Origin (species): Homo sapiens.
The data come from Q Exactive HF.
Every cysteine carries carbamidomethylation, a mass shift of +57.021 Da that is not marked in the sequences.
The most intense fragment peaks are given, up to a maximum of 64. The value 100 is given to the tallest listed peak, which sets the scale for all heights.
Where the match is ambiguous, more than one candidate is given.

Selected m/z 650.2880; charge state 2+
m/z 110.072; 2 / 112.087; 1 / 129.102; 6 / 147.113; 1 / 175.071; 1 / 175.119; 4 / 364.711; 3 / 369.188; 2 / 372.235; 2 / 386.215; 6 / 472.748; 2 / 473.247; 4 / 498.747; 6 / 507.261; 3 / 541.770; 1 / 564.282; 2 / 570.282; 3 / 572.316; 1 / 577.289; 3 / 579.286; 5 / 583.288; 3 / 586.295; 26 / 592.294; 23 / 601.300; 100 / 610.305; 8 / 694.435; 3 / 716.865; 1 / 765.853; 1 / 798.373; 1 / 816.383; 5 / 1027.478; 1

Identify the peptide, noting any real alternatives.
QEKHS[Phospho]KFCR (prob. 90%); T[Phospho]SSSERVSPGGR (prob. 5%)
More than one sequence is compatible with the scan.

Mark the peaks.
{"precursor-H3PO4++": 601.300, "b5-H3PO4": 592.294, "y4": 610.305, "b3": 386.215, "y6-H3PO4": 816.383, "y1": 175.119, "imm. H": 110.072, "y7-H3PO4++": 472.748, "b3-NH3": 369.188, "imm. R-NH3": 112.087, "b8-H3PO4": 1027.478}

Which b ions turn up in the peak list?
b3.

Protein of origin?
Major intrinsically disordered NOTCH2-binding receptor 1-like (MINAR2, P59773), residues 159 to 167.

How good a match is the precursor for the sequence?
Compared with the calculated m/z (650.2868), the error amounts to +1.8 ppm.

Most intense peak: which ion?
For m/z 601.300, the assignment is precursor-H3PO4++: the whole peptide after loss of phosphoric acid.